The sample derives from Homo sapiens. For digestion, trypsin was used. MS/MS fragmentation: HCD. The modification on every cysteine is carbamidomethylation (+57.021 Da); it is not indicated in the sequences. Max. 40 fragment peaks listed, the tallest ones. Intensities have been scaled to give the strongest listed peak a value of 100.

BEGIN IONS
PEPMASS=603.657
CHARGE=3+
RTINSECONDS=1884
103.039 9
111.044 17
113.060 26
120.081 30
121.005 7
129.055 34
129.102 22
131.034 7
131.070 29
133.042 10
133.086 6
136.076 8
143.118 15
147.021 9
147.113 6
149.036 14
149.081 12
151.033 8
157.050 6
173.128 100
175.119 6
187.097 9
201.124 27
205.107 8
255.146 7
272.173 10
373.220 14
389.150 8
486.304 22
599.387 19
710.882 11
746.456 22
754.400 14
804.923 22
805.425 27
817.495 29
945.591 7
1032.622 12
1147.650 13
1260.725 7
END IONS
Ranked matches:
* SLTSCLDSKAFLLTPR (secure)
Formula: C79H133N21O25S
Calculated monoisotopic mass: 1807.9502 Da
Matched intensity: 62%
Protein: Apolipoprotein M (APOM, O95445)
Location: 163-178
Species: Homo sapiens
Order taken from the database: S1-L2
Marked peaks: immonium F (120.08); immonium C(cam) (133.04); a(2) (173.13); y(1) (175.12); b(2) (201.12); y(2)-NH3 (255.15); y(2) (272.17); y(3) (373.22); CLD internal (389.15); y(4) (486.30); y(5) (599.39); y(12)²⁺ (710.88); y(6) (746.46); y(13)²⁺ (754.40); y(14)²⁺ (804.92); y(14)²⁺ 13C (805.43); y(7) (817.50); y(8) (945.59); y(9) (1032.62); y(10) (1147.65); y(11) (1260.73)